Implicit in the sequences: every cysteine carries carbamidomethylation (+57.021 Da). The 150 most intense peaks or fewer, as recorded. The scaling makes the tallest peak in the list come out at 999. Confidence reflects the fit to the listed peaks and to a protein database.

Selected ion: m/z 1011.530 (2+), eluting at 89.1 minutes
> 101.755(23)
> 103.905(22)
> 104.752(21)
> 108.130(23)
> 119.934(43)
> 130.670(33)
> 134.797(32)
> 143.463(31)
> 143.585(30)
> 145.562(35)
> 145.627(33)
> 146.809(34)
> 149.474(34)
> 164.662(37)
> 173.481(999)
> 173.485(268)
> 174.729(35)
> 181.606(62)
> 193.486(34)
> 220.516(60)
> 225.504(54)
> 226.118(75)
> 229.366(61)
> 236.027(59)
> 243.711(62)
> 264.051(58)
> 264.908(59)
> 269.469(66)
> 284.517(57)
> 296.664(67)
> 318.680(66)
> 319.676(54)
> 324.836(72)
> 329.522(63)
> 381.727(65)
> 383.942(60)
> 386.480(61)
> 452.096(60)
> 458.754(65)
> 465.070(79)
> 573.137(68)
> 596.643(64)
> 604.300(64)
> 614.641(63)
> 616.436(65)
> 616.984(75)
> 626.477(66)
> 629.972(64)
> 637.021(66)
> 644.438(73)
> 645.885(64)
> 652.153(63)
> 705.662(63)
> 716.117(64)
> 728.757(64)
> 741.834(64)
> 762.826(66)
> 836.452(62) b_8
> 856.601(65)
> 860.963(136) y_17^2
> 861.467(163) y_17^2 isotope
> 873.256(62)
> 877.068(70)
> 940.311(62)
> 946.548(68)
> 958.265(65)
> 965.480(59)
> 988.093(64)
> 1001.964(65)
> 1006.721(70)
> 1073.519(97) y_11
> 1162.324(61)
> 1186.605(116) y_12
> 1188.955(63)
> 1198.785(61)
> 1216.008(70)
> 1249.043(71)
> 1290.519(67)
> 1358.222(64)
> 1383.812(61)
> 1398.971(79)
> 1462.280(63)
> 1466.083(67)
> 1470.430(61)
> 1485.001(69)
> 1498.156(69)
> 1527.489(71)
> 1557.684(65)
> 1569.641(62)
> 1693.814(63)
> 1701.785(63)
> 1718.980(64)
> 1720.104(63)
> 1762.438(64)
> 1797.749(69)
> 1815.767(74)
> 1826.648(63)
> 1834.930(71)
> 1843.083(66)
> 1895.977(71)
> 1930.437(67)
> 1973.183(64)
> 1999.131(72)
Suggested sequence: DVSPQPVILAGDEGAVEVAR (prob. 0.60)
Precursor neutral mass: 2021.045 Da

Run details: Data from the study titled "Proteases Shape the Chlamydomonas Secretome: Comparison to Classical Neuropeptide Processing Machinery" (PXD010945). The biological source of the sample is Chlamydomonas reinhardtii. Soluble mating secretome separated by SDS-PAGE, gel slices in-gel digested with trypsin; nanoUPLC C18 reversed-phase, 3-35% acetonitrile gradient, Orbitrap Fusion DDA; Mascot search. Experimental condition: material: soluble secretome of mating gametes; extract: SDS-PAGE gel slice, tryptic digest. Enzyme used for proteolysis: trypsin. Peptides were fragmented with HCD and the spectra were recorded on Orbitrap Fusion.